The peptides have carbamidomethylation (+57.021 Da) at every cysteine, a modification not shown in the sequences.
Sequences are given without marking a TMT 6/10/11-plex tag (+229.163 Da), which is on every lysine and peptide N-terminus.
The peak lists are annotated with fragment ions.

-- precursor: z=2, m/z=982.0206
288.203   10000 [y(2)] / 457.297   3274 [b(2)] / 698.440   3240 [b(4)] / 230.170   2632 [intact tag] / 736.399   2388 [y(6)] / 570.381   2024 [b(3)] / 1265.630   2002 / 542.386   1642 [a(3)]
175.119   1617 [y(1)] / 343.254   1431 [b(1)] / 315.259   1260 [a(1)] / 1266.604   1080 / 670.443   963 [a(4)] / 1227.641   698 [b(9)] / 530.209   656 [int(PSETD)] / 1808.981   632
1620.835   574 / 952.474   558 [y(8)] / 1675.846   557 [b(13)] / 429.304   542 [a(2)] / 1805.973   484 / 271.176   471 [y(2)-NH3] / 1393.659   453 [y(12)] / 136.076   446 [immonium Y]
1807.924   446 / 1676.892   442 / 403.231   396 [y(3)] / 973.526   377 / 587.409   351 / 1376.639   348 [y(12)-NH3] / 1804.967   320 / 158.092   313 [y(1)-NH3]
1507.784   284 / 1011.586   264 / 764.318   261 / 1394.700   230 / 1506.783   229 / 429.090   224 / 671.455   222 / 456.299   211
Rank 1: LNIQPSETDYAVDIR - 99%
Mods: only the fixed ones; Chemical formula: C83[13C]4H140N21[15N]O29; Mass error: +0.3 ppm; Explained intensity: 81%; Bonds covered: 9 of 14; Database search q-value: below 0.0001; Precursor neutral mass: 1962.027 Da

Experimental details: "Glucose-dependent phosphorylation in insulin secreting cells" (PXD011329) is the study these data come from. The sample analysed here came from Rattus norvegicus. The proteins had been digested by trypsin. Instrument: LTQ Orbitrap Elite.